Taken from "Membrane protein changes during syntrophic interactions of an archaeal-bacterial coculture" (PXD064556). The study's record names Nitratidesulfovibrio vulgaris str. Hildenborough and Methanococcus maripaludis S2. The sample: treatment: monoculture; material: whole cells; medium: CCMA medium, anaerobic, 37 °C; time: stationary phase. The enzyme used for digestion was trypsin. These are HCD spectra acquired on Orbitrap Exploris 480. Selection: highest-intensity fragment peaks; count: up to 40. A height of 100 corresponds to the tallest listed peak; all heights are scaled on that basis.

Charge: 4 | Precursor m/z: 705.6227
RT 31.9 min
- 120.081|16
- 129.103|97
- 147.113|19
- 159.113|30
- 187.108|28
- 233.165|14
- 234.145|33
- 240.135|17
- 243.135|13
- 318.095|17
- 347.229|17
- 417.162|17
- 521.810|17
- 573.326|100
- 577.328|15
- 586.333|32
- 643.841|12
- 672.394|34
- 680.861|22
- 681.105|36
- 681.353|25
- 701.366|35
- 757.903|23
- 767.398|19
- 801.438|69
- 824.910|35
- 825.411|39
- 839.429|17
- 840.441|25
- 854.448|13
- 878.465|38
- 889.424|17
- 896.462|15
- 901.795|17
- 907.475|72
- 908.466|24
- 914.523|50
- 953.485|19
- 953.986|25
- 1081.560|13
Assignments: 129.103 = y1-H2O | 147.113 = y1 | 159.113 = a2 | 187.108 = b2 | 234.145 = y2 | 243.135 = internal-EL | 318.095 = internal-SDD | 347.229 = y3 | 417.162 = b4 | 521.810 = y9++ | 573.326 = y5 | 577.328 = y10-H2O++ | 586.333 = y10++ | 643.841 = y11++ | 672.394 = y6 | 701.366 = y12++ | 757.903 = y13++ | 767.398 = b13++ | 801.438 = y7 | 824.910 = b14++ | 825.411 = b14++ iso1 | 839.429 = y14++ | 878.465 = y22+++ | 889.424 = b15++ | 896.462 = y15++ | 907.475 = y23+++ | 914.523 = y8 | 953.485 = b16++ | 953.986 = b16++ iso1 | 1081.560 = y18++
Ranking:
- VSDDIKKELNYLDDEKIEVPEISK | very high
Mods: none | Calculated monoisotopic mass: 2818.4488 Da | Mass error: +4.6 ppm | Matched intensity: 82% | Backbone bonds with an ion: 18 of 23 | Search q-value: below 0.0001 | From protein: Flagella accessory protein D (flaD, Q6LWN9) | Position in protein: 105-128 | Observed mass: 2818.462 Da | Residues whose order the peaks leave open: I5-K6, K7-L9, P20-E21